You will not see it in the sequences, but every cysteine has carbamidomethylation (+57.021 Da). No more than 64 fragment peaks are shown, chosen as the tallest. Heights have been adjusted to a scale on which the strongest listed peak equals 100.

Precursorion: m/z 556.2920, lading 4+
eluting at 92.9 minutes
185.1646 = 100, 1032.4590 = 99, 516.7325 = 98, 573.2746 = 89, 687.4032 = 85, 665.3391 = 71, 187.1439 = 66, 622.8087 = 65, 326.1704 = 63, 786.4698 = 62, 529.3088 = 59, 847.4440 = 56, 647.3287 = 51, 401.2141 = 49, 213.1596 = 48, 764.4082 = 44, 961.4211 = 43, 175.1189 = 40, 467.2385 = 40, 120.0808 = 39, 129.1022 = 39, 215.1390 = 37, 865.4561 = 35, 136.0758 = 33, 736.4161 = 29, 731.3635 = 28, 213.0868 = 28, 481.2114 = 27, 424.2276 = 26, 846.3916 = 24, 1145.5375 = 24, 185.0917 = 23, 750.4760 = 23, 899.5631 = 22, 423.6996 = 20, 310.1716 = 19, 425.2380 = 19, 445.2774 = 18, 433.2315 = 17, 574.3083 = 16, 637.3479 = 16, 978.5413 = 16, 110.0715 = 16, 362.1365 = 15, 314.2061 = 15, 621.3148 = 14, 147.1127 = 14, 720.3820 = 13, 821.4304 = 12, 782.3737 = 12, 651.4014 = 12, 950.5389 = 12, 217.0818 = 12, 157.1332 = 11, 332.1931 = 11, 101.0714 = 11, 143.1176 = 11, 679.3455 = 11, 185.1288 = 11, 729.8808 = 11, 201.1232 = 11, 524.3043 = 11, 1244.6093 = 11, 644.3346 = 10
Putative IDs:
  RFYPTVTIVIADDSDKPER (0.99)
Elemental formula: C99H156N26O32
Calculated mass: 2221.1379 Da
Mass error: +0.4 ppm
Matched intensity: 72%
Cleavages seen: 14 of 18
Protein's organism: Mus musculus
Precursor neutral mass: 2221.139 Da
Residues the ladder does not order: R1-Y3, P4-T5, P17-E18
Fragment ions:
185.1646 = 100 = IV-CO internal, 1032.4590 = 99 = y9, 516.7325 = 98 = y9 2+, 573.2746 = 89 = y10 2+, 687.4032 = 85 = unassigned, 665.3391 = 71 = b5, 187.1439 = 66 = TI-CO internal, 622.8087 = 65 = y11 2+, 326.1704 = 63 = unassigned, 786.4698 = 62 = unassigned, 529.3088 = 59 = y4, 847.4440 = 56 = b7-H2O, 647.3287 = 51 = b5-H2O, 401.2141 = 49 = y3, 213.1596 = 48 = IV internal, 764.4082 = 44 = b6, 961.4211 = 43 = y8, 175.1189 = 40 = y1, 467.2385 = 40 = b3, 120.0808 = 39 = imm. F, 129.1022 = 39 = unassigned, 215.1390 = 37 = TI internal, 865.4561 = 35 = b7, 136.0758 = 33 = imm. Y, 736.4161 = 29 = a6, 731.3635 = 28 = y6, 213.0868 = 28 = unassigned, 481.2114 = 27 = y8 2+, 424.2276 = 26 = b7-H2O 2+, 846.3916 = 24 = y7, 1145.5375 = 24 = y10, 185.0917 = 23 = unassigned, 750.4760 = 23 = unassigned, 899.5631 = 22 = unassigned, 423.6996 = 20 = y7 2+, 310.1716 = 19 = unassigned, 425.2380 = 19 = unassigned, 445.2774 = 18 = unassigned, 433.2315 = 17 = b7 2+, 574.3083 = 16 = unassigned, 637.3479 = 16 = a5, 978.5413 = 16 = b8, 110.0715 = 16 = unassigned, 362.1365 = 15 = unassigned, 314.2061 = 15 = VTI internal, 621.3148 = 14 = unassigned, 147.1127 = 14 = unassigned, 720.3820 = 13 = unassigned, 821.4304 = 12 = unassigned, 782.3737 = 12 = unassigned, 651.4014 = 12 = unassigned, 950.5389 = 12 = a8, 217.0818 = 12 = unassigned, 157.1332 = 11 = IA-CO internal, 332.1931 = 11 = unassigned, 101.0714 = 11 = unassigned, 143.1176 = 11 = unassigned, 679.3455 = 11 = y12 2+, 185.1288 = 11 = IA internal, 729.8808 = 11 = y13 2+, 201.1232 = 11 = TV internal, 524.3043 = 11 = unassigned, 1244.6093 = 11 = y11, 644.3346 = 10 = y5

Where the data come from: organism=Mus musculus. Recorded for this sample: genotype: wild type; material: intestine; extract: integral membrane fraction (carbonate-extracted); time: adult. Digestion enzyme: trypsin.